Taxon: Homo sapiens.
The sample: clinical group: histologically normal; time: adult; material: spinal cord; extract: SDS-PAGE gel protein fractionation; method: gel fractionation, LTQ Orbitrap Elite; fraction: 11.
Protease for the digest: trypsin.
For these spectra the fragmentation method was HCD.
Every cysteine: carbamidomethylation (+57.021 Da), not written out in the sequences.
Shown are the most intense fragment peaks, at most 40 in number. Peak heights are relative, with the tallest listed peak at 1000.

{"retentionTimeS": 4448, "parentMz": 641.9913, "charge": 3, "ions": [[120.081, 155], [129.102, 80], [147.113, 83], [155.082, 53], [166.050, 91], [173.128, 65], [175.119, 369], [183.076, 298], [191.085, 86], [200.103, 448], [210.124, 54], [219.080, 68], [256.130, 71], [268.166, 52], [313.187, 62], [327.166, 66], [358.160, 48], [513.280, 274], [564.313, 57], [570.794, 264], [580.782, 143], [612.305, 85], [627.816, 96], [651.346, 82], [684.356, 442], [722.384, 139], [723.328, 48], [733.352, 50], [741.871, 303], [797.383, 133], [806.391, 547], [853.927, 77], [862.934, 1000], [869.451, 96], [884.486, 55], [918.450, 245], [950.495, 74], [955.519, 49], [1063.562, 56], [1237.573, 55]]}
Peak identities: y1+ +R = 175.119 | y4+ +FIE = 564.313 | y5+ +S = 651.346 | y6+ +A = 722.384 | y7+ +F = 869.451 | y8++ +R = 513.280 | y9++ +D = 570.794 | y10++ +N = 627.816 | y11++ +L = 684.356 | y12++ +D = 741.871 | y13++ +Q(+0.98) = 806.391 | y14++ +L = 862.934 | b2+ +AQ = 200.103 | b3+ +L = 313.187 | y12-NH3++ = 733.352 | y13-H2O++ = 797.383 | y14-H2O++ = 853.927 | y15-NH3++ = 918.450 | b2-NH3+ = 183.076 | int LQ(+0.98)D = 358.160 | imm. F = 120.081
Rank 1: AQLQ(+0.98)DLNDRFASFIER (99%)
Elemental formula: C84H130N24O28 | Calculated mass: 1922.9486 Da | Cleavages seen: 12 of 15 | From protein: Neurofilament light polypeptide (NEFL, P07196) | Location: 92-107 | Protein's organism: Homo sapiens | Observed mass: 1922.952 Da | Residues whose order the peaks leave open: A1-Q2, F13-E15